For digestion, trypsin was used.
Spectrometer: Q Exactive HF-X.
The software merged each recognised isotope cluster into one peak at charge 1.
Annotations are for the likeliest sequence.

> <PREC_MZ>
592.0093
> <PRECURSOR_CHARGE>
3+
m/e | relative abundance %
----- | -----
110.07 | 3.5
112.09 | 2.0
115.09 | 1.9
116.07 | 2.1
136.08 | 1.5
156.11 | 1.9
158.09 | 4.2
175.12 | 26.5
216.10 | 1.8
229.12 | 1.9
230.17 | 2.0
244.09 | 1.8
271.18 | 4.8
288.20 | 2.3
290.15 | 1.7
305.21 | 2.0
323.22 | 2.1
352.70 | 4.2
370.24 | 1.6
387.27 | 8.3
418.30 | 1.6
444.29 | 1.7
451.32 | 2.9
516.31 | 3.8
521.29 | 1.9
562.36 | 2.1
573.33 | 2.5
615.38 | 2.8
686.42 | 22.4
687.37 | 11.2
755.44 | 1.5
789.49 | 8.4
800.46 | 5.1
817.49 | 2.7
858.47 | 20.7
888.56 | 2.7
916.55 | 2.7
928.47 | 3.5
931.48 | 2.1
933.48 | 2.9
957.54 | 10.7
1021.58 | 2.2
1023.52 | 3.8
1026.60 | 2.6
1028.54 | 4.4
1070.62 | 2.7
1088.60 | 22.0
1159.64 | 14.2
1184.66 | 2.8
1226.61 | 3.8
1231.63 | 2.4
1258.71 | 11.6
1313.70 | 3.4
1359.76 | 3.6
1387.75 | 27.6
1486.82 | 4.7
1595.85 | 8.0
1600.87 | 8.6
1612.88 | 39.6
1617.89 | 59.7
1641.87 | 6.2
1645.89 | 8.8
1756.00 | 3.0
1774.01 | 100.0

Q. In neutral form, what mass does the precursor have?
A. The calculation (m/z − 1.00728) × 3 returns 1773.006 Da.

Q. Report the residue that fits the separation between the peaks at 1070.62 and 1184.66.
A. The residue matching the gap of 114.04 is asparagine (N), residue mass 114.04.

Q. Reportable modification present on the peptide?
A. Yep: a TMTpro tag on the N-terminus.

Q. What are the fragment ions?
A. 1774.01 is precursor | 1387.75 is b10 | 175.12 is y1 | 686.42 is y6 | 1088.60 is b7 | 858.47 is y8 | 1159.64 is b8 | 1258.71 is b9 | 687.37 is b3-NH3 | 957.54 is y9 | 789.49 is a4 | 387.27 is y3 | 800.46 is b12^2+ | 271.18 is y2-NH3 | 1486.82 is b11 | 158.09 is y1-NH3 | 352.70 is b3^2+ | 516.31 is y4 | 1359.76 is a10 | 1313.70 is y12 | 615.38 is y5 | 1184.66 is y11 | 817.49 is b4 | 916.55 is b5 | 1070.62 is y10 | 888.56 is a5 | 573.33 is b2-NH3 | 288.20 is y2 | 562.36 is a2 | 112.09 is imm R-NH3 | 305.21 is intact tag | 229.12 is internal-VE | 216.10 is internal-EN-CO | 244.09 is internal-EN | 370.24 is y3-NH3

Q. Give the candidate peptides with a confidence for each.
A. [TMTpro]-RENIVGDAVEVLR, 99%

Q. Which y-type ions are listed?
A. y1, y2, y3, y4, y5, y6, y8, y9, y10, y11 and y12.

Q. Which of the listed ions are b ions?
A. b3, b4, b5, b7, b8, b9, b10, b11 and b12.

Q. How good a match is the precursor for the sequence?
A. The m/z should be 592.0096 in theory, so the error is -0.5 ppm.

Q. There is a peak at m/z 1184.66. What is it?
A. m/z 1184.66 is labelled y11, which refers to the last 11 residues (NIVGDAVEVLR), charge 1+.